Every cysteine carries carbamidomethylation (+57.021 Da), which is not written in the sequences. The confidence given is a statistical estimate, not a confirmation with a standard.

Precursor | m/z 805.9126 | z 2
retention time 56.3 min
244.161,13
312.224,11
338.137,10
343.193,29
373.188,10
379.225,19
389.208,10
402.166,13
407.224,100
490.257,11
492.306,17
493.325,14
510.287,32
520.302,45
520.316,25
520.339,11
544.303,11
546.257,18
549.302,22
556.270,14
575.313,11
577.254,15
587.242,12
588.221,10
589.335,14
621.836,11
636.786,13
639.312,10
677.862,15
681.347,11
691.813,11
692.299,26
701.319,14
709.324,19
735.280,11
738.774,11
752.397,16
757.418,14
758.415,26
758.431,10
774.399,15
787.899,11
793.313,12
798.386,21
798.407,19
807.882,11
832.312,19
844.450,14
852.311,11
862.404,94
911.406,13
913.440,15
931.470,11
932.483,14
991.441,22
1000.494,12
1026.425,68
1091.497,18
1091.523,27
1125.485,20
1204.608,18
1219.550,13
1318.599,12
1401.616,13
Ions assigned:
244.161	y2
757.418	y7
844.450	y8
931.470	y9
1091.523	y10
546.257	y10^2
1204.608	y11
407.224	b4
520.316	b5
389.208	b4-H2O
991.441	b10-NH3
312.224	internal-VVI
373.188	internal-VIC
ID: (-17.03)-QPVVICSSPGVM(+15.99)LPK - probable
Modified residues: cyclisation to pyroglutamate on the N-terminus and oxidation on M12
Elemental formula: C71H119N17O21S2
Calculated mass: 1609.8208 Da
Intensity explained: 24%
Cleavages seen: 6 of 14
Precursor neutral mass: 1609.811 Da

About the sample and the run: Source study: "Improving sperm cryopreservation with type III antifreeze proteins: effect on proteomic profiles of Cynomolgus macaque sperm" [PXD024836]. Sample conditions: organism: Macaca fascicularis; material: sperm. Peptides were generated by digestion with trypsin. The mass spectrometer was timsTOF Pro.